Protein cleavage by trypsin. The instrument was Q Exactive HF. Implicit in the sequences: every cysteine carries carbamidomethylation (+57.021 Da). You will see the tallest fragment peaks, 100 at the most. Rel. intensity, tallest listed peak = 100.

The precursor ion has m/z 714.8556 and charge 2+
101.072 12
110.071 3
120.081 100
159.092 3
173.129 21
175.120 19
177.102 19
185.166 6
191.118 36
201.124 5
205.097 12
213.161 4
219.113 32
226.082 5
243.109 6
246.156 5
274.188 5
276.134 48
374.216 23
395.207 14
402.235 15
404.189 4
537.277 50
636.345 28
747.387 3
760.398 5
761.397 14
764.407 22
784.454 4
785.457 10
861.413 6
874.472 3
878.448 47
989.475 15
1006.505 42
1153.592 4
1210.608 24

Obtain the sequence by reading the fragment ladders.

Charge 2+ and m/z 714.8556 put the neutral mass of the precursor at 1427.697 Da.

The y ions, taken from the C-terminus, build up from water plus a proton (19.018):
y1 175.120: +156.102 = R
y2 246.156: +71.036 = A
y? 374.216: +128.060 = possibly Q, or A + G (order not shown)
y? 537.277: +163.061 = Y
y? 636.345: +99.068 = V
y? 764.407: +128.062 = Q
y? 878.448: +114.041 = N
y? 1006.505: +128.057 = Q
y? 1153.592: +147.087 = F
y? 1210.608: +57.016 = G
From the final y ion to the whole peptide (MH+): 218.10 = possibly A + F (order not shown)

We read the b series from the N-terminus, starting from a proton (1.007):
b2 219.113: +218.106 = possibly A + F (order not shown)
b3 276.134: +57.021 = G

So far the sequence reads <gap 218.106>GFQNQVY<gap 128.060>AR, with masses in place of the unread parts.

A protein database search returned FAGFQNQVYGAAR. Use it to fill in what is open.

Gap 218.106 -> FA (218.106)
Gap 128.060 -> GA (128.059)
Its calculated mass is 1427.695 Da, and the precursor gives 1427.697.

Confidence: 99%
Explained peaks: 120.08: imm F, 537.28: y5, 276.13: b3, 878.45: y8, 1006.51: y9, 191.12: a2, 219.11: b2, 636.35: y6, 1210.61: y11, 374.22: y4, 764.41: y7, 177.10: internal GF-CO, 175.12: y1, 989.48: y9-NH3, 205.10: internal GF, 101.07: imm Q, 243.11: internal QN, 861.41: y8-NH3, 246.16: y2, 1153.59: y10, 747.39: y7-NH3